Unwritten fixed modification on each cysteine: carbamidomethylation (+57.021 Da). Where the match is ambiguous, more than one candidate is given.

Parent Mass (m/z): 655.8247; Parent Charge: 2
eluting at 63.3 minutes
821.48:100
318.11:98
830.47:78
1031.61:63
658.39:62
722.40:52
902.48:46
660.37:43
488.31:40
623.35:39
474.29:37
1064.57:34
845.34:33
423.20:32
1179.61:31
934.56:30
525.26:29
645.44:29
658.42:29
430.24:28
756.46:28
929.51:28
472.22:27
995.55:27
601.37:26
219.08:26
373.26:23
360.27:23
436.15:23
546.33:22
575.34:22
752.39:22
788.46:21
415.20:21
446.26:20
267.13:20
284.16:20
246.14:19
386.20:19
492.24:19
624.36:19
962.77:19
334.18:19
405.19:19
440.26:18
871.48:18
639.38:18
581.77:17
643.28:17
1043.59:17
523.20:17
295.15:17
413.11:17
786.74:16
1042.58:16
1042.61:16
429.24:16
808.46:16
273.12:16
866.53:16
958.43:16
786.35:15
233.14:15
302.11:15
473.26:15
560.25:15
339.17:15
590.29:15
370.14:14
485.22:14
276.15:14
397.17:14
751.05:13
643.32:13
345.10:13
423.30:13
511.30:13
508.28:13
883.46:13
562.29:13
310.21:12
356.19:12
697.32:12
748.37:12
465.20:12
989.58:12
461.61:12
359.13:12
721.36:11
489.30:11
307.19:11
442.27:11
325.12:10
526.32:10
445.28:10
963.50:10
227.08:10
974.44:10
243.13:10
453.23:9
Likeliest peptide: MDAYGLWDLVK, probability 99%
Mods: none
Chemical formula: C61H91N13O17S
Precursor mass error: -2.1 ppm
Explained intensity: 16%
Backbone bonds with an ion: 6 of 10
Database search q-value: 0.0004
Neutral mass: 1309.635 Da
Order not fixed by the main ion series: G5-L6, D8-K11
Ion assignments:
| m/z | ion |
|---|---|
| 219.08 | a2 |
| 318.11 | b3 |
| 474.29 | y4 |
| 660.37 | y5 |
| 830.47 | y7 |
| 1064.57 | y9 |
| 1179.61 | y10 |

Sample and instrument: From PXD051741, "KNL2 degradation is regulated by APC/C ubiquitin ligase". Source organism: Arabidopsis thaliana. Sample details: extract: IgG bead affinity purification, in-gel tryptic digest. For digestion, trypsin was used. The peptides were measured on maXis.